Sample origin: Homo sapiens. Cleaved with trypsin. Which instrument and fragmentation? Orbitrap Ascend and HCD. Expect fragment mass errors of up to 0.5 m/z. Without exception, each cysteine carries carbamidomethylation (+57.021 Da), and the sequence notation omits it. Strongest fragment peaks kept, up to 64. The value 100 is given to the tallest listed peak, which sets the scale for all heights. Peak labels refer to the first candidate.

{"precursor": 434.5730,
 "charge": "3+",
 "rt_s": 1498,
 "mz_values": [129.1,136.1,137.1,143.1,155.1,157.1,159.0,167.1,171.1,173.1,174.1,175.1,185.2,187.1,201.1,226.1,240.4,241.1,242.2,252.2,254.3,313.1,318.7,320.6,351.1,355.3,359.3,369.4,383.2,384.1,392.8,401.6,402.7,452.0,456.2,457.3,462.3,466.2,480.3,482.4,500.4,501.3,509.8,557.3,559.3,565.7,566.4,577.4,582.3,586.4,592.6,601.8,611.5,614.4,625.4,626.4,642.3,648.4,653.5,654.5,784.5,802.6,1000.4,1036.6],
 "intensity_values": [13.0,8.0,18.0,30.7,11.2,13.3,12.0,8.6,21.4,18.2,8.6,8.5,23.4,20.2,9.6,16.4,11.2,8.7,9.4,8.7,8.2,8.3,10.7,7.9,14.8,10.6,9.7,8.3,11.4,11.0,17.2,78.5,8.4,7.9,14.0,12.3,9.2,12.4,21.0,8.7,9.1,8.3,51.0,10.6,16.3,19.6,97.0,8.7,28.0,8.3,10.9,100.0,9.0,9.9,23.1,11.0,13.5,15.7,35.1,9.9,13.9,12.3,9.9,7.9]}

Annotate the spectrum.
185.2 is y1 +R(+10.01), 351.1 is y2 +R(+10.01), 480.3 is y3 +E, 577.4 is y4 +P, 802.6 is y6 +PQ, 466.2 is y7(2+) +E, 509.8 is y8(2+) +S, 566.4 is y9(2+) +L, 601.8 is y10(2+) +A, 171.1 is b2 +VA, 500.4 is b5 +LSE, 462.3 is y3-H2O, 143.1 is a2, 401.6 is y6(2+) or y10(3+), 559.3 is b10(2+) or y4-H2O

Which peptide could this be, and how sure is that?
VALSEPQPER(+10.01)R(+10.01)
Estimated confidence: 0.99